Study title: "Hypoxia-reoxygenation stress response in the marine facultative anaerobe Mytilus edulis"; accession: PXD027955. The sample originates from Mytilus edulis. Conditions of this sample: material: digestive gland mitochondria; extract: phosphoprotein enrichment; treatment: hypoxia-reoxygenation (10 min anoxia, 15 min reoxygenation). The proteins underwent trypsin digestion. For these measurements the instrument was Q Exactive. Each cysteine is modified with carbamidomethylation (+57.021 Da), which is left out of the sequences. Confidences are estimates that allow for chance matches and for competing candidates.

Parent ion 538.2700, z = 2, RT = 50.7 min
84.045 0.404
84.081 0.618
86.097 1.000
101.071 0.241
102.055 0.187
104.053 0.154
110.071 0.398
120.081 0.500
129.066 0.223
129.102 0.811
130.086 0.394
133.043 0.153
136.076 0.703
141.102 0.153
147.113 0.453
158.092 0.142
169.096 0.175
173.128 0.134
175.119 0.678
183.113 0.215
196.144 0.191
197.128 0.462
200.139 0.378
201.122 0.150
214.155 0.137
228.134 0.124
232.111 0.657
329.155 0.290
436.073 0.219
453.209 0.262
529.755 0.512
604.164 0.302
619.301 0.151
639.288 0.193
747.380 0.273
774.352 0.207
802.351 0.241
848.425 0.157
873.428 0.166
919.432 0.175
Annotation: 175.119 is y1, 747.380 is y5, 919.432 is y7, 329.155 is b3, 639.288 is b5, 802.351 is b6, 158.092 is y1-NH3, 774.352 is a6, 529.755 is prec-NH3^2+, 120.081 is imm(F), 136.076 is imm(Y)
Sequence: RGDYFYVR
ID confidence: 0.99
Modified residues: none
Precursor mass error: +0.7 ppm
Explained intensity: 30%
Backbone bonds with an ion: 5 of 7
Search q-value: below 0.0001
Protein: CARD domain-containing protein (MEDL_3203, A0A8S3PVS4)
Location: 646-653
Species: Mytilus edulis
Observed mass: 1074.525 Da
Residues whose order the peaks leave open: G2-D3, Y4-F5